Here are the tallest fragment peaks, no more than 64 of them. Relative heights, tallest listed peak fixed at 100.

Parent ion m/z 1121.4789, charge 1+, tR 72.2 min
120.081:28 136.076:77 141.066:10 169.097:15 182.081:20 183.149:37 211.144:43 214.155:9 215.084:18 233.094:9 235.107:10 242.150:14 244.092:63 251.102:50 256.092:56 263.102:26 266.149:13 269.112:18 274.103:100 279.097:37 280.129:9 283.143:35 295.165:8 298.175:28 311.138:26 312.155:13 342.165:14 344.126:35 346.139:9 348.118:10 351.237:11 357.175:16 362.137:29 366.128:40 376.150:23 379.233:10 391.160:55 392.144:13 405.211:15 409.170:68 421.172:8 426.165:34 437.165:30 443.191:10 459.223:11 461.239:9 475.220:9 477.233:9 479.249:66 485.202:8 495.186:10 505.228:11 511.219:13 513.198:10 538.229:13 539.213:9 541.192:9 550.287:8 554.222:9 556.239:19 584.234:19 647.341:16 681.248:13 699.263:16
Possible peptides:
  ASDYFDQLY | 99%
Chemical formula: C52H68N10O18; Calculated monoisotopic mass: 1120.4713 Da; Precursor mass error: +0.3 ppm; Share of listed intensity explained: 40%; Bonds covered: 6 of 8; Protein's organism: Homo sapiens; Residues the ladder does not order: A1-D3
Peak annotations:
120.081 28 F immonium
136.076 77 Y immonium
141.066 10 n/a
169.097 15 n/a
182.081 20 y1
183.149 37 n/a
211.144 43 n/a
214.155 9 n/a
215.084 18 n/a
233.094 9 n/a
235.107 10 n/a
242.150 14 n/a
244.092 63 n/a
251.102 50 n/a
256.092 56 n/a
263.102 26 n/a
266.149 13 n/a
269.112 18 n/a
274.103 100 b3
279.097 37 n/a
280.129 9 n/a
283.143 35 n/a
295.165 8 y2
298.175 28 n/a
311.138 26 n/a
312.155 13 n/a
342.165 14 n/a
344.126 35 n/a
346.139 9 n/a
348.118 10 int SDY-H2O
351.237 11 n/a
357.175 16 int DQL
362.137 29 n/a
366.128 40 int SDY
376.150 23 n/a
379.233 10 n/a
391.160 55 int FDQ
392.144 13 n/a
405.211 15 y3-H2O
409.170 68 a4
421.172 8 n/a
426.165 34 int DYF
437.165 30 b4
443.191 10 n/a
459.223 11 n/a
461.239 9 n/a
475.220 9 n/a
477.233 9 n/a
479.249 66 n/a
485.202 8 n/a
495.186 10 n/a
505.228 11 n/a
511.219 13 n/a
513.198 10 int SDYF
538.229 13 n/a
539.213 9 n/a
541.192 9 int DYFD
550.287 8 n/a
554.222 9 int YFDQ
556.239 19 a5
584.234 19 b5
647.341 16 n/a
681.248 13 b6-H2O
699.263 16 b6

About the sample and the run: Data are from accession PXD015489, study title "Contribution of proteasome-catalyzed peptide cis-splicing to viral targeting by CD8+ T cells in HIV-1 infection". The sample material stems from Homo sapiens. The experiment did not involve protease digestion of the sample. Note that the instrument was Orbitrap Fusion Lumos.